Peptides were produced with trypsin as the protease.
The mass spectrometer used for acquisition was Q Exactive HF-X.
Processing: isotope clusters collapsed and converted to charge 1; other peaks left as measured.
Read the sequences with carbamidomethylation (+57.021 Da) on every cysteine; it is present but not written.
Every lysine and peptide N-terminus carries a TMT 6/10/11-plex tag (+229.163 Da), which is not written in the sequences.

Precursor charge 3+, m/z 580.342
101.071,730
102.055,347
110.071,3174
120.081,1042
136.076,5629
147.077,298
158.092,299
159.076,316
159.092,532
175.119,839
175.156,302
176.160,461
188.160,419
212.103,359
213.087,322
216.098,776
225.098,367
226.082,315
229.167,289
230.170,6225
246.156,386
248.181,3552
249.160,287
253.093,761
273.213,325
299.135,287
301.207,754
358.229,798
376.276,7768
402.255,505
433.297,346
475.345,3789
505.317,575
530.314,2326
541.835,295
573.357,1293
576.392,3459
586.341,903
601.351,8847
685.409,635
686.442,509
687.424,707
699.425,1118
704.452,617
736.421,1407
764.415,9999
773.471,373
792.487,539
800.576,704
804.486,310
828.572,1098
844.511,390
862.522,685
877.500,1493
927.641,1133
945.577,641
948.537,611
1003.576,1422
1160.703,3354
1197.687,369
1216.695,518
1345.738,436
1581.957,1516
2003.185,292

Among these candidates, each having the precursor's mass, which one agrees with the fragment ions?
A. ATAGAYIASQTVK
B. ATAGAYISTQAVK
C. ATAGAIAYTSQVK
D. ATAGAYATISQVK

A: ATAGAYIASQTVK.

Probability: 99%
Ion assignments: 101.071 = Q immonium; 136.076 = Y immonium; 159.076 = internal AS; 216.098 = internal SQ; 230.170 = intact tag; 273.213 = a1; 301.207 = b1; 376.276 = y1; 402.255 = b2; 475.345 = y2; 530.314 = b4; 573.357 = a5; 576.392 = y3; 601.351 = b5; 686.442 = y4-H2O; 687.424 = y4-NH3; 704.452 = y4; 736.421 = a6; 764.415 = b6; 773.471 = y5-H2O; 844.511 = y6-H2O; 862.522 = y6; 877.500 = b7; 948.537 = b8; 1345.738 = b12-H2O